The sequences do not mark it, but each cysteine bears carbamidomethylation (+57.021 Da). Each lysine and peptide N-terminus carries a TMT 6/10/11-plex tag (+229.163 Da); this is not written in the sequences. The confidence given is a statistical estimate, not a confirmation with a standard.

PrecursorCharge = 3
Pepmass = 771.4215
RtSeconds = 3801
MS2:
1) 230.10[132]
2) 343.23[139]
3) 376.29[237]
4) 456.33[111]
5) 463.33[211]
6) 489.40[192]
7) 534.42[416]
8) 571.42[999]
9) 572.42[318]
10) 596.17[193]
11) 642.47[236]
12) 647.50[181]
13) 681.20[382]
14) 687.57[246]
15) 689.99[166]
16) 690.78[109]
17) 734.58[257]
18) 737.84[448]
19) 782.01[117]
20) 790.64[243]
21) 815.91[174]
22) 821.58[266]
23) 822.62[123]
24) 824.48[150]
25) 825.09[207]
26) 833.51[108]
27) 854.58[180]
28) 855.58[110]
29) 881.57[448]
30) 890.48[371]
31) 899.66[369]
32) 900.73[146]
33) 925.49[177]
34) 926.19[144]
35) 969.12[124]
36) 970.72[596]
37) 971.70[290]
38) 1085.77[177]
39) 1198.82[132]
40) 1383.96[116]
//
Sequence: DRDVEAFQSTLSSLASK 99%
PTMs: only the fixed ones | Mass error: +0.1 ppm | Explained intensity: 27% | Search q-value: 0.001 | Source protein: HSA domain-containing protein (PECAL_3P05280, A0A8J2SNV1)
Interpreted peaks: 376.29 [y1 +K], 463.33 [y2 +S], 534.42 [y3 +A], 647.50 [y4 +L], 734.58 [y5 +S], 821.58 [y6 +S], 596.17 [b8^2+], 689.99 [b10^2+ +ST], 833.51 [b13^2+ +LSS], 925.49 [b15^2+ +LA], 969.12 [b16^2+ +S], 824.48 [b13-H2O^2+], 822.62 [y6 iso1]

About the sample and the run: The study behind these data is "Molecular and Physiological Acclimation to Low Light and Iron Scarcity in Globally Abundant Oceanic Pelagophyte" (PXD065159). In terms of species, the sample is from Pelagomonas calceolata. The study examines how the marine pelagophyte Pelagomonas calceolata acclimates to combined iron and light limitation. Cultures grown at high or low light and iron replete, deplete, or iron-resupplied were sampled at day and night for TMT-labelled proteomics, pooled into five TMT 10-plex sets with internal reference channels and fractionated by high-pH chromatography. Cell pellets lysed, proteins reduced, alkylated, trypsin digested, C18 desalted, TMT10plex labelled with pooled reference channels, five sets fractionated by high-pH C18 and analysed on an LTQ Orbitrap Velos. Experimental condition: strain: CCMP1756; material: cells; medium: Aquil synthetic seawater; mixed conditions: iron replete, deplete and resupply at high and low light, day and night, plus pooled reference; fraction: 3. The digesting enzyme was trypsin. Mass spectrometer: LTQ Orbitrap Velos. Fragmentation method: CID. Fragments were measured at unit resolution, so match them within 0.5 m/z.